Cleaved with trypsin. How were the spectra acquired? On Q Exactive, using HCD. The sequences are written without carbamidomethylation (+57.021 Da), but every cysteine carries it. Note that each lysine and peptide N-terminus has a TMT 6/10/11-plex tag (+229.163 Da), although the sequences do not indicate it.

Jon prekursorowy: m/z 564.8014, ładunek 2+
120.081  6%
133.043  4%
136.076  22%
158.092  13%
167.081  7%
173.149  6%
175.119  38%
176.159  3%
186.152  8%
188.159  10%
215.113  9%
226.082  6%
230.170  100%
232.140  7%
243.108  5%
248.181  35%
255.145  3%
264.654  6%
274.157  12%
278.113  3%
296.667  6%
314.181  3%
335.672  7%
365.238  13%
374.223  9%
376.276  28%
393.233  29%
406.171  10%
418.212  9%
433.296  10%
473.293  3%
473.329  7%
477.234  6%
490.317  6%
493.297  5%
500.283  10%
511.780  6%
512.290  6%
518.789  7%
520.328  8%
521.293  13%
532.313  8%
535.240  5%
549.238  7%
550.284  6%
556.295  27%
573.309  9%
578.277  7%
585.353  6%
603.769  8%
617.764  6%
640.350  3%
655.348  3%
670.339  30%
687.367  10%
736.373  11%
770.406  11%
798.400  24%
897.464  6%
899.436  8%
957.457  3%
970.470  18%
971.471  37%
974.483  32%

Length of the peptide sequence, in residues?
7 residues long.

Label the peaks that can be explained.
175.12 → y1+
232.14 → y2+
573.31 → y5+
736.37 → y6+
393.23 → b1+
556.30 → b2+
670.34 → b3+
798.40 → b4+
897.46 → b5+
158.09 → y1-NH3+
215.11 → y2-NH3+
314.18 → y3-NH3+
365.24 → a1+
770.41 → a4+
406.17 → internal-YNQ
136.08 → imm. Y
230.17 → cleaved tag

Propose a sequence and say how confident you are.
  YYNQVGR (99%)